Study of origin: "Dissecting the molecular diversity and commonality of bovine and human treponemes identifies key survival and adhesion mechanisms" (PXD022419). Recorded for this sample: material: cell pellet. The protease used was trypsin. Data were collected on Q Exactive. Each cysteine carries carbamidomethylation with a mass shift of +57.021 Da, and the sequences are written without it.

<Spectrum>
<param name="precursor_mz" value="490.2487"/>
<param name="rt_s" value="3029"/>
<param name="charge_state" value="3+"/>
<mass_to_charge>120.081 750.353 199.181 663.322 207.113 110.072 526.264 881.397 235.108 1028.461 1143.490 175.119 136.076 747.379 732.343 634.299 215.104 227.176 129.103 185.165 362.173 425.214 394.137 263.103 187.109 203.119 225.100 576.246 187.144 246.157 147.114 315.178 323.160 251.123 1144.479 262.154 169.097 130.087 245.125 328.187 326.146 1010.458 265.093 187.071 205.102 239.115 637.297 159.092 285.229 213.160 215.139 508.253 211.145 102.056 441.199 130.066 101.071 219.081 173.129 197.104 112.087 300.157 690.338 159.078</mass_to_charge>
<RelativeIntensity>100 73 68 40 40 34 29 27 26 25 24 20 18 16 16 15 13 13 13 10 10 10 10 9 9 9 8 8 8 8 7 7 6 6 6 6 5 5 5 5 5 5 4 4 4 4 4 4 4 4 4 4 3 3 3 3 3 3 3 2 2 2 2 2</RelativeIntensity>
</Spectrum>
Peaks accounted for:
| m/z | ion |
|---|---|
| 175.119 | y1 |
| 262.154 | y2 |
| 425.214 | y3 |
| 526.264 | y4 |
| 663.322 | y5 |
| 750.353 | y6 |
| 881.397 | y7 |
| 441.199 | y7++ |
| 1028.461 | y8 |
| 1143.490 | y9 |
| 227.176 | b2 |
| 245.125 | y2-NH3 |
| 508.253 | y4-H2O |
| 323.160 | y5-H2O++ |
| 732.343 | y6-H2O |
| 1010.458 | y8-H2O |
| 199.181 | a2 |
| 185.165 | internal-IV-CO |
| 187.109 | internal-VD-CO |
| 197.104 | internal-SH-CO |
| 213.160 | internal-IV |
| 215.104 | internal-VD |
| 219.081 | internal-MS |
| 225.100 | internal-SH |
| 235.108 | internal-DF-CO |
| 239.115 | internal-HT |
| 263.103 | internal-DF |
| 326.146 | internal-SHT |
| 328.187 | internal-IVD |
| 362.173 | internal-VDF |
| 110.072 | imm(H) |
| 112.087 | imm(R-NH3) |
| 120.081 | imm(F) |
| 136.076 | imm(Y) |
Interpretation: IIVDFMSHTYSR
Certainty: very high
Next best: none in contention
Chemical formula: C66H101N17O19S | Precursor mass error: +4.2 ppm | Matched intensity: 75% | Bonds covered: 10 of 11 | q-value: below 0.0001 | Source protein: UDP-N-acetylmuramate--L-alanine ligase (murC, A0AAE6M749) | Protein positions: 373-384 | Neutral mass: 1467.724 Da